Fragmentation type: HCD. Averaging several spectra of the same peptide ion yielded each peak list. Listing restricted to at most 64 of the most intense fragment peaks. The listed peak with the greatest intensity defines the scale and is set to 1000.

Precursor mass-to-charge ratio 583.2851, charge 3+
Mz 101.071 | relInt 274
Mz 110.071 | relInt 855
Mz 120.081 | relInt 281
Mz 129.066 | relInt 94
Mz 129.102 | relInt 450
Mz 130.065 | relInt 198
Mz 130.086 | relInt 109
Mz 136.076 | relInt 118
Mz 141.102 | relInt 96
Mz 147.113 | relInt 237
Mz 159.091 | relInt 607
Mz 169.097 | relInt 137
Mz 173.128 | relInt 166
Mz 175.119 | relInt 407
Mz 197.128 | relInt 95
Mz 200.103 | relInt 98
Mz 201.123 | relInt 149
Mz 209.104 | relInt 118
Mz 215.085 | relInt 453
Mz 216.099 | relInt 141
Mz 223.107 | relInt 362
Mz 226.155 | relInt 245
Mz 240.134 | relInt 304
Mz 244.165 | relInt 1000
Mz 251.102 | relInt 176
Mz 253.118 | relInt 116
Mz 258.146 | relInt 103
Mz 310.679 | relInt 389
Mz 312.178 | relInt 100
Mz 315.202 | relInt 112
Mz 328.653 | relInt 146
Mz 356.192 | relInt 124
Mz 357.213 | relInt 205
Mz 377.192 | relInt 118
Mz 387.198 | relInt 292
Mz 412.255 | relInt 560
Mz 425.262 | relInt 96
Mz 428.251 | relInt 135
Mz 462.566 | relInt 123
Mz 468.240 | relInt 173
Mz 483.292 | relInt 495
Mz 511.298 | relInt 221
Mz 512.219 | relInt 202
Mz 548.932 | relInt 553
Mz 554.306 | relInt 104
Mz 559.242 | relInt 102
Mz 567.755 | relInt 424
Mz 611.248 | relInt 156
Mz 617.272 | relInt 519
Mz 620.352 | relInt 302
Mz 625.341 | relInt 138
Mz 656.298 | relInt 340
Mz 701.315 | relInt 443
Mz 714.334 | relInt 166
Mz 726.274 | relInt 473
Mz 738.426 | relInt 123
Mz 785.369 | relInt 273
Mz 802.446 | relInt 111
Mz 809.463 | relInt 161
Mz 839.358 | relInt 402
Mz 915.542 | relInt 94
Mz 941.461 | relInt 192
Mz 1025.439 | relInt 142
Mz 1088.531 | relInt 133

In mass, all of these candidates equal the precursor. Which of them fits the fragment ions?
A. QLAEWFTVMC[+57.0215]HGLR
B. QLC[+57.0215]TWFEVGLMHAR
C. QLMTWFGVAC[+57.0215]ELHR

Candidate C.

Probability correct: 99%
Identified fragments: 175.119 = y(1); 312.178 = y(2); 425.262 = y(3); 554.306 = y(4); 714.334 = y(5); 785.369 = y(6); 941.461 = y(8); 1088.531 = y(9); 101.071 = a(1); 110.071 = immonium H; 120.081 = immonium F; 159.091 = immonium W